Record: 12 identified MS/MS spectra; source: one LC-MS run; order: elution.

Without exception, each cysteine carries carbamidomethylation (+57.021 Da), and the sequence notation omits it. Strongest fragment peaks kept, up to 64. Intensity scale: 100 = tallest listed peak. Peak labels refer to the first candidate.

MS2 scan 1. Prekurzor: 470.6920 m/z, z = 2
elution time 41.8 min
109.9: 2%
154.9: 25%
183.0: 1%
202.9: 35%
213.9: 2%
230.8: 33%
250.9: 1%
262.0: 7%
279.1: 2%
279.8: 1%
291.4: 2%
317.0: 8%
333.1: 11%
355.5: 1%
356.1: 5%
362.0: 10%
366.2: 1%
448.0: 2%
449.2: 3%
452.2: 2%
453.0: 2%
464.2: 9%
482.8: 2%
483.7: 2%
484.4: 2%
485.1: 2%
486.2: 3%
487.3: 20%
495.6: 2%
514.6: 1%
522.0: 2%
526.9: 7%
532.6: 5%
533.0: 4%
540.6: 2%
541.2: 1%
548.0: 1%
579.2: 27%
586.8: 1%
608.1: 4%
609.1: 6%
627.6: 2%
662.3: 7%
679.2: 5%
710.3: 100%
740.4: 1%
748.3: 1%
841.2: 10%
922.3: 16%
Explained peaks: 262.0 = y2 +SR, 333.1 = y3 +A, 464.2 = y4 +M, 579.2 = y5 +D, 710.3 = y6 +M, 841.2 = y7 +M, 230.8 = b2 +VM, 362.0 = b3 +M, 608.1 = b5 +DM, 679.2 = b6 +A, 202.9 = a2
Proposed sequence: VMMDMASR
Posterior probability: 99%
Chemical formula: C36H65N11O12S3 | Bonds covered: 6 of 7 | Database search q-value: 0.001

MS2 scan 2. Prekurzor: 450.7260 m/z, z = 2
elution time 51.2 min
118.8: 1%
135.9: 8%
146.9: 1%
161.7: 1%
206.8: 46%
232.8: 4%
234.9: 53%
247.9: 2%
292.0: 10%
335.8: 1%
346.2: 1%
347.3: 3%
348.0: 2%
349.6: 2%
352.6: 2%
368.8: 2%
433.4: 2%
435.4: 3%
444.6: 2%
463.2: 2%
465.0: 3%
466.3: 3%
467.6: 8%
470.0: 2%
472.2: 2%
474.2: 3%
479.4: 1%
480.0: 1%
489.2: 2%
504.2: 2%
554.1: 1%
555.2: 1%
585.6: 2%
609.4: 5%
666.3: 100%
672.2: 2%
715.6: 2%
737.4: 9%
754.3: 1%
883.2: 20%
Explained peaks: 347.3 = y3 +VTK, 609.4 = y5 +FD, 666.3 = y6 +G, 737.4 = y7 +A, 234.9 = b2 +YA, 292.0 = b3 +G, 206.8 = a2
Proposed sequence: YAGFDVTK
Posterior probability: 98%
Chemical formula: C42H61N9O13 | Bonds covered: 4 of 7 | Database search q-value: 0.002

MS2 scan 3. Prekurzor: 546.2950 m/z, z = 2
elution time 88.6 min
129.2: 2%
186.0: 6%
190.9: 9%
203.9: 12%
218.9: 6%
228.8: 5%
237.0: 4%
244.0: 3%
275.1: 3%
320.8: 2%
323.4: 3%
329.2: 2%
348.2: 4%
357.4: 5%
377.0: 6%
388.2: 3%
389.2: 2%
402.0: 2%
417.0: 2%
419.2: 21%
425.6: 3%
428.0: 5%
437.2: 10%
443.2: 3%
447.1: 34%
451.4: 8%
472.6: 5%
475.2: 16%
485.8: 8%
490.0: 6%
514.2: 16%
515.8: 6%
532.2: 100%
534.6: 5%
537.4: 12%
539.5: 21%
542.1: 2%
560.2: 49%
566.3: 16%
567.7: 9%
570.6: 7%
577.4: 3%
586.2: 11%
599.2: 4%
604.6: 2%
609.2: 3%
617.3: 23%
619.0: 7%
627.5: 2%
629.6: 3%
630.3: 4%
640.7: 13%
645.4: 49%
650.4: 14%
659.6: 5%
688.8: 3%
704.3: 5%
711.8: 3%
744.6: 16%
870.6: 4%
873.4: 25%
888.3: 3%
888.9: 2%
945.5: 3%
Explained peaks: 275.1 = y3 +AGK, 388.2 = y4 +I, 475.2 = y5 +S, 532.2 = y6 +G, 645.4 = y7 +L, 873.4 = y9 +EV, 437.2 = y9^2+, 348.2 = b3 +FAE, 447.1 = b4 +V, 560.2 = b5 +L, 617.3 = b6 +G, 704.3 = b7 +S, 888.3 = b9 +IA, 945.5 = b10 +G, 186.0 = y2-H2O, 514.2 = y6-H2O, 599.2 = b6-H2O, 419.2 = a4, 537.4 = precursor-H2O^2+
Proposed sequence: FAEVLGSIAGK
Posterior probability: 99%
Chemical formula: C50H82N12O15 | Bonds covered: 9 of 10 | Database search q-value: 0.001

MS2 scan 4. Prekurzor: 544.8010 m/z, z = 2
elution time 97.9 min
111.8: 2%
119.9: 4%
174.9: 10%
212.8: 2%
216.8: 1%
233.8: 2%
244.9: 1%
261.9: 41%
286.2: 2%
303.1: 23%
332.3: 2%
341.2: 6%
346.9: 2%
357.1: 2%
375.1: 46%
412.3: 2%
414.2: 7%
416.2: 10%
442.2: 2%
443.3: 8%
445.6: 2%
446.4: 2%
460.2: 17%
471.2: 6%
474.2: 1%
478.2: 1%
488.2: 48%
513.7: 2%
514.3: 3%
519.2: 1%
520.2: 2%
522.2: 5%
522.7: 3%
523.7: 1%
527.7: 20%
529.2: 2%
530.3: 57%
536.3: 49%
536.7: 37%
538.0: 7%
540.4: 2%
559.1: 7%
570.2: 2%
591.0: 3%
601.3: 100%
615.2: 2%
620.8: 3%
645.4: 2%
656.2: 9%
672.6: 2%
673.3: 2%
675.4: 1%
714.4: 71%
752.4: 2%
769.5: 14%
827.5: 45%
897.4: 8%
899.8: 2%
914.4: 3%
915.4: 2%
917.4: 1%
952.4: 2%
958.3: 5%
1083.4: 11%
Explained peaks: 174.9 = y1 +R, 303.1 = y2 +Q, 416.2 = y3 +L, 530.3 = y4 +N, 601.3 = y5 +A, 714.4 = y6 +I, 827.5 = y7 +L, 414.2 = y7^2+, 261.9 = b2 +FN, 375.1 = b3 +L, 488.2 = b4 +I, 559.1 = b5 +A, 673.3 = b6 +N, 914.4 = b8 +LQ, 286.2 = y2-NH3, 656.2 = b6-NH3, 769.5 = b7-NH3, 897.4 = b8-NH3, 460.2 = a4, 536.7 = precursor-NH3^2+, 915.4 = b8 13C
Proposed sequence: FNLIANLQR
Posterior probability: 99%
Chemical formula: C49H81N15O13 | Bonds covered: 7 of 8 | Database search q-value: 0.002

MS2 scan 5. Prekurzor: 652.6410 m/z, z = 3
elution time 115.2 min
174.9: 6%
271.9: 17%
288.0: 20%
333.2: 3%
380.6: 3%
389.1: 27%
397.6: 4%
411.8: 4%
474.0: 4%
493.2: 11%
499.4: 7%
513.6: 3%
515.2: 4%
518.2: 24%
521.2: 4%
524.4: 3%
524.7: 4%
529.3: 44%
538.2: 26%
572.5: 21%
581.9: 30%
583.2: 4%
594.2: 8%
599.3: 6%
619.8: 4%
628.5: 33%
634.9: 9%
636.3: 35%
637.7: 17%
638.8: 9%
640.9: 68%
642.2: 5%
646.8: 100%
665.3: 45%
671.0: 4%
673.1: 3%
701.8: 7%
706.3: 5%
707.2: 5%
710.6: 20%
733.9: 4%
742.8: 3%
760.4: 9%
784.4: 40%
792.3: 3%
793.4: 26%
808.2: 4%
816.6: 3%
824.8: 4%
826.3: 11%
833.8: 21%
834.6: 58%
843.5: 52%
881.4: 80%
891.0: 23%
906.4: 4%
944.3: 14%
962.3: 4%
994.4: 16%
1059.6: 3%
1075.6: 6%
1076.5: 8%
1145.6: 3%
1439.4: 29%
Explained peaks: 288.0 = y2 +IR, 389.1 = y3 +T, 518.2 = y4 +E, 665.3 = y5 +F, 333.2 = y5^2+, 397.6 = y6^2+ +E, 881.4 = y7 +S, 994.4 = y8 +I, 792.3 = y14^2+, 271.9 = b3 +DGV, 474.0 = b5 +TT, 760.4 = b8 +TNA, 962.3 = b10 +TT, 1075.6 = b11 +I, 538.2 = b11^2+, 581.9 = b12^2+ +S, 784.4 = b15^2+ +EFE, 834.6 = b16^2+ +T, 833.8 = y15-H2O^2+, 944.3 = b10-H2O, 529.3 = b11-H2O^2+, 710.6 = b14-H2O^2+, 637.7 = b13-H2O^2+ or b13-NH3^2+, 826.3 = b16-H2O^2+ or b16-NH3^2+
Proposed sequence: DGVTTTNATTISEFETIR
Posterior probability: 99%
Chemical formula: C82H134N22O33 | Bonds covered: 11 of 17 | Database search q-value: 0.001

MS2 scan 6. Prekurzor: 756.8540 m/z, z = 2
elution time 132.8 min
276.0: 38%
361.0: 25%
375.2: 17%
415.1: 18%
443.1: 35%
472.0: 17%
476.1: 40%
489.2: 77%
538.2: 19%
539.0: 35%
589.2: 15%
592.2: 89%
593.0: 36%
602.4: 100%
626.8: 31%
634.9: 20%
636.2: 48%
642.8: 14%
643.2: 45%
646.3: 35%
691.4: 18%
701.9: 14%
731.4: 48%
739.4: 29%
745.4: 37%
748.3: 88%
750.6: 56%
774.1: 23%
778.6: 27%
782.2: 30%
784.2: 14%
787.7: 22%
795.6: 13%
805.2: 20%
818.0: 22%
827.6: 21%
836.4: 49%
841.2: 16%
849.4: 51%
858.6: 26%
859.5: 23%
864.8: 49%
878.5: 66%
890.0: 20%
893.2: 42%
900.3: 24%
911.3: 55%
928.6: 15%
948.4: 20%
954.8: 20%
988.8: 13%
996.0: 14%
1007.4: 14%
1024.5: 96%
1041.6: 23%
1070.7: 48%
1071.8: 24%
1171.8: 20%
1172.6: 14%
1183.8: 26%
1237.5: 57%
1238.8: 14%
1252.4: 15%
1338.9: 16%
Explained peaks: 375.2 = y3 +VTR, 489.2 = y4 +N, 602.4 = y5 +L, 731.4 = y6 +E, 878.5 = y7 +F, 1041.6 = y8 +Y, 642.8 = y10^2+ +NE, 472.0 = b4, 782.2 = b6 +YF, 911.3 = b7 +E, 1024.5 = b8 +L, 1237.5 = b10 +NV, 1007.4 = b8-NH3
Proposed sequence: DLNEYFELNVTR
Posterior probability: 99%
Chemical formula: C67H101N17O23 | Bonds covered: 8 of 11 | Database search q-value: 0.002

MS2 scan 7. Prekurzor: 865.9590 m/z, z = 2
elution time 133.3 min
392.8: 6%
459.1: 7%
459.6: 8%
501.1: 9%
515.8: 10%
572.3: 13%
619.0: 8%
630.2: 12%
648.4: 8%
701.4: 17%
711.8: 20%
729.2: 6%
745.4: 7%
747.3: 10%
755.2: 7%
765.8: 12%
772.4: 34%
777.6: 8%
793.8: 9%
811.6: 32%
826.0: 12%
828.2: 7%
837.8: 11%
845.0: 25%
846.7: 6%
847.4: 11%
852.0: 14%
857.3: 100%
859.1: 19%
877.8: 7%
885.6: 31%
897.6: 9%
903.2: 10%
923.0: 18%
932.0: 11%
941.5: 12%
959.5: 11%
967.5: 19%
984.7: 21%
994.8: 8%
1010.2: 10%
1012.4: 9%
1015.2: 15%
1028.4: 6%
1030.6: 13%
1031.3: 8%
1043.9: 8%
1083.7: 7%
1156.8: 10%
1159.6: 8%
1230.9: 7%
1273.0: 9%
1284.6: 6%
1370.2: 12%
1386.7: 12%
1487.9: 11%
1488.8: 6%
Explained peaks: 459.1 = y4, 572.3 = y5 +I, 701.4 = y6 +E, 772.4 = y7 +A, 885.6 = y8 +L, 984.7 = y9 +V, 1083.7 = y10 +V, 765.8 = y14^2+, 501.1 = b5, 648.4 = b6 +F, 747.3 = b7 +V, 959.5 = b9 +VL, 1030.6 = b10 +A, 1159.6 = b11 +E, 1386.7 = b13 +IN, 1487.9 = b14 +T, 967.5 = y9-NH3, 630.2 = b6-H2O, 941.5 = b9-H2O, 857.3 = precursor-H2O^2+, 1488.8 = b14 13C
Proposed sequence: LSQGDFVVLAEINTPK
Posterior probability: 99%
Chemical formula: C78H127N19O25 | Bonds covered: 11 of 15 | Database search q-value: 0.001

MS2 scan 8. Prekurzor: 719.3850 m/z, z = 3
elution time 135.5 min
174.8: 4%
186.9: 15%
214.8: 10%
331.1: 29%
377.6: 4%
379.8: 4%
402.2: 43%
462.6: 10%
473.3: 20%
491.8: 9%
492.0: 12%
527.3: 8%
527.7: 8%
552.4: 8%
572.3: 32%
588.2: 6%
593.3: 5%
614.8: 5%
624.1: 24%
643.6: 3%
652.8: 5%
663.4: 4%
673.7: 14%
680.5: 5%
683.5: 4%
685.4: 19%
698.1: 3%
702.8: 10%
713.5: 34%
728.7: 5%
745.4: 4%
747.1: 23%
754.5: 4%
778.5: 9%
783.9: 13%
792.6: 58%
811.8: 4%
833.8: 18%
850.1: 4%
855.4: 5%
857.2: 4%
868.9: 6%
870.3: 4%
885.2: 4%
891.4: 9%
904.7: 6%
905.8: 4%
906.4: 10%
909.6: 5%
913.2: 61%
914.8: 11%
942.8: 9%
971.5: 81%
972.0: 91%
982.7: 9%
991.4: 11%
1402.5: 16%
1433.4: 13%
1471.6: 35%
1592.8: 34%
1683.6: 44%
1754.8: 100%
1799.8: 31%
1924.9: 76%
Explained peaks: 683.5 = y6, 754.5 = y7 +A, 377.6 = y7^2+, 885.2 = y8 +M, 982.7 = y9 +P, 491.8 = y9^2+, 527.7 = y10^2+ +A, 624.1 = y12^2+ +GH, 673.7 = y13^2+ +V, 747.1 = y14^2+ +F, 1592.8 = y15 +V, 942.8 = y17^2+ +EY, 971.5 = y18^2+ +G, 214.8 = b2 +TI, 663.4 = b6, 909.6 = b8 +FV, 552.4 = b10^2+ +GH, 588.2 = b11^2+ +A, 1402.5 = b13 +PM, 1799.8 = b17, 186.9 = a2, 891.4 = b8-H2O or b17-H2O^2+, 713.5 = precursor-H2O^3+
Proposed sequence: TIGEYVFVGHAPMAVNIPLK
Posterior probability: 99%
Chemical formula: C101H158N24O26S | Bonds covered: 12 of 19 | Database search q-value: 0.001

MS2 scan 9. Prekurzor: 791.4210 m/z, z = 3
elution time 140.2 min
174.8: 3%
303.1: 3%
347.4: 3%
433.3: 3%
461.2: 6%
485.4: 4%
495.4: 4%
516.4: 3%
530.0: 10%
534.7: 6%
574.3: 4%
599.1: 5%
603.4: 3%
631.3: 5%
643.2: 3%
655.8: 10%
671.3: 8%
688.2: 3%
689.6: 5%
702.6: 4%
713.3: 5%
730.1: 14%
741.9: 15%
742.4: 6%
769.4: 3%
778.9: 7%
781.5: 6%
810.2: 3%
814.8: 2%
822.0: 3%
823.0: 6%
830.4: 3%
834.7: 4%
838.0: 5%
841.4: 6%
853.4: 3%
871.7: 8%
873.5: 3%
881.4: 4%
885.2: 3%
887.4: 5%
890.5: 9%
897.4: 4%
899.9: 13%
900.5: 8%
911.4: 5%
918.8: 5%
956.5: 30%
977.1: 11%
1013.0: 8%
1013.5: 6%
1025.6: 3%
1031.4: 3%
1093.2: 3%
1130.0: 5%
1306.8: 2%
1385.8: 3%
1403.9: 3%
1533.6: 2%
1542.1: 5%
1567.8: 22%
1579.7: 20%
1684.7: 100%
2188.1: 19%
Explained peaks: 631.3 = y5, 841.4 = y7 +PI, 485.4 = y8^2+ +K, 534.7 = y9^2+ +V, 655.8 = y11^2+ +IE, 713.3 = y12^2+ +D, 741.9 = y13^2+ +G, 1684.7 = y15 +TT, 899.9 = y16^2+ +L, 956.5 = y17^2+ +N, 1013.0 = y18^2+ +I, 2188.1 = y19 +Y, 730.1 = y19^3+, 1130.0 = y20^2+ +A, 461.2 = b4, 688.2 = b6 +NL, 890.5 = b8 +TT, 702.6 = b13^2+, 814.8 = b15^2+ +KP, 871.7 = b16^2+ +I, 671.3 = b6-NH3, 873.5 = b8-NH3, 433.3 = a4
Proposed sequence: IAYINLTTGDIEVKPIPMEVR
Posterior probability: 99%
Chemical formula: C107H178N26O32S | Bonds covered: 14 of 20 | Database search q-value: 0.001

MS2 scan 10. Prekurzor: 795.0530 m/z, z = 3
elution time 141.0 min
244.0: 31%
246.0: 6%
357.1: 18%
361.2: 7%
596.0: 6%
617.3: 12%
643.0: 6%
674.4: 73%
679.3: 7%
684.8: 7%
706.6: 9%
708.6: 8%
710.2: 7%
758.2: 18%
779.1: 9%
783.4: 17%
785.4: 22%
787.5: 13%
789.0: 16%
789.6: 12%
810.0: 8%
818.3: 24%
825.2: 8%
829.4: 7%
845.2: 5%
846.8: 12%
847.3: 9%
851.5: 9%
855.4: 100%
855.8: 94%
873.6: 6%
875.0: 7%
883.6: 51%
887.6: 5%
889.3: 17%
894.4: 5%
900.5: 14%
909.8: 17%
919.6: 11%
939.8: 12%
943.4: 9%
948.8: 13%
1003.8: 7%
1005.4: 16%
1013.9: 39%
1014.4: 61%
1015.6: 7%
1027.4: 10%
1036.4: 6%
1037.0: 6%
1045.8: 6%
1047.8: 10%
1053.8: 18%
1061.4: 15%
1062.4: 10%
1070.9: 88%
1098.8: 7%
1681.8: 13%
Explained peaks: 244.0 = y2 +PK, 357.1 = y3 +L, 617.3 = y5 +EM, 674.4 = y6 +G, 787.5 = y7 +L, 900.5 = y8 +L, 679.3 = y13^2+, 708.6 = y19^3+, 706.6 = b12^2+, 855.4 = b15^2+ +ALL, 1014.4 = b18^2+ +GEM, 1070.9 = b19^2+ +L, 875.0 = b16-H2O^2+, 883.6 = b16^2+ or y8-NH3, 948.8 = b17^2+ or y17^2+, 789.0 = precursor-H2O^3+
Proposed sequence: FLPEHLCEPSSDALLGEMLPK
Posterior probability: 99%
Chemical formula: C106H167N25O33S2 | Bonds covered: 9 of 20 | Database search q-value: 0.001

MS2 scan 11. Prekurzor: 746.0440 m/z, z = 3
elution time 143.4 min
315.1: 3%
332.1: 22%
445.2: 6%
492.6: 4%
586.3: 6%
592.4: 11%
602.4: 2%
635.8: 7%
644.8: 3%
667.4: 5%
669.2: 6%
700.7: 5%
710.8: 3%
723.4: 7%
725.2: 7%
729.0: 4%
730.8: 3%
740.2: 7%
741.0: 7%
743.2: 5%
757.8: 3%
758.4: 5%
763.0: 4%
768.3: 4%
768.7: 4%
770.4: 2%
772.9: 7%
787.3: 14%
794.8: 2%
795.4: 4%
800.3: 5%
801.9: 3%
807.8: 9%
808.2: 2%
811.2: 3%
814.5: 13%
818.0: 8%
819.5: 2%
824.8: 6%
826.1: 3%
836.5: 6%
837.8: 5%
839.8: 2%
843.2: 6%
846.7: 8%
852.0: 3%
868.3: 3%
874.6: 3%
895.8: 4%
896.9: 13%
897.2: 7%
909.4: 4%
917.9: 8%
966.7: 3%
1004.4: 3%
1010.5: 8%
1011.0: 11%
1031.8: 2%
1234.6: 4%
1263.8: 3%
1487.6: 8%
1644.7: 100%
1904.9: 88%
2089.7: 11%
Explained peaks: 332.1 = y3 +NAK, 445.2 = y4 +L, 592.4 = y5 +F, 723.4 = y6 +M, 836.5 = y7 +L, 1263.8 = y12, 700.7 = b14^2+, 1644.7 = b16 +LM, 896.9 = b17^2+ +F, 1904.9 = b18 +L, 1010.5 = b19^2+ +N, 2089.7 = b20 +A, 315.1 = y3-NH3, 740.2 = precursor-H2O^3+
Proposed sequence: VMPGKEAMEAAGVELMFLNAK
Posterior probability: 90%
Chemical formula: C98H162N24O29S3 | Bonds covered: 8 of 20 | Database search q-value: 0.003

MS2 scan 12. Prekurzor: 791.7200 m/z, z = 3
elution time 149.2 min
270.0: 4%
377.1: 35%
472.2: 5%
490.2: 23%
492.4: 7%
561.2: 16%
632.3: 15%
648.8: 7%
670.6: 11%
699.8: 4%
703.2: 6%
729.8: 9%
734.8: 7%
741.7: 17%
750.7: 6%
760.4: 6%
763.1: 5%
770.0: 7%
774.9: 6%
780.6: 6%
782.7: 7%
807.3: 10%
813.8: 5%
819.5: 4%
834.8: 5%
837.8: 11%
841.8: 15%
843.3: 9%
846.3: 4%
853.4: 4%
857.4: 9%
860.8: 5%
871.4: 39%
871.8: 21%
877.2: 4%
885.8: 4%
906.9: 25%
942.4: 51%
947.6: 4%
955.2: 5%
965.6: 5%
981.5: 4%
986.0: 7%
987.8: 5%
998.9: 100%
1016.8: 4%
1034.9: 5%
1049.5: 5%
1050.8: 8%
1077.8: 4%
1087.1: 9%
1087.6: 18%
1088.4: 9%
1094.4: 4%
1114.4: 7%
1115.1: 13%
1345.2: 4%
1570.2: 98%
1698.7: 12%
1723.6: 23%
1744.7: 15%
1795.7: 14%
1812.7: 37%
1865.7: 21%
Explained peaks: 377.1 = y3 +TEK, 490.2 = y4 +I, 561.2 = y5 +A, 632.3 = y6 +A, 843.3 = y15^2+, 1087.1 = y20^2+, 750.7 = b14^2+, 807.3 = b15^2+ +I, 871.4 = b16^2+ +Q, 1812.7 = b17 +A, 906.9 = b17^2+, 942.4 = b18^2+ +A, 998.9 = b19^2+ +I, 1049.5 = b20^2+ +T, 472.2 = y4-H2O, 648.8 = b12-H2O^2+, 741.7 = b14-H2O^2+, 1795.7 = b17-NH3, 1865.7 = b18-H2O
Proposed sequence: TVASQSDFHLDLDAIQAAITEK
Posterior probability: 90%
Chemical formula: C103H165N27O37 | Bonds covered: 9 of 21 | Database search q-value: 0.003

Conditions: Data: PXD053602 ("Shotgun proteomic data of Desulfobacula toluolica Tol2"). This sample is of Desulfobacula toluolica Tol2 origin. The study compares proteomes of the sulfate-reducing bacterium Desulfobacula toluolica Tol2 grown on different organic substrates, as part of a comparative proteogenomic analysis of six Desulfobacteraceae members. Soluble proteins were analysed by gel-free shotgun proteomics for each substrate condition. Conditions of this sample: strain: Tol2; material: cells. Enzyme: trypsin. Note that the instrument was Bruker Daltonics amaZon series. MS2 resolution: low (0.5 m/z tolerance).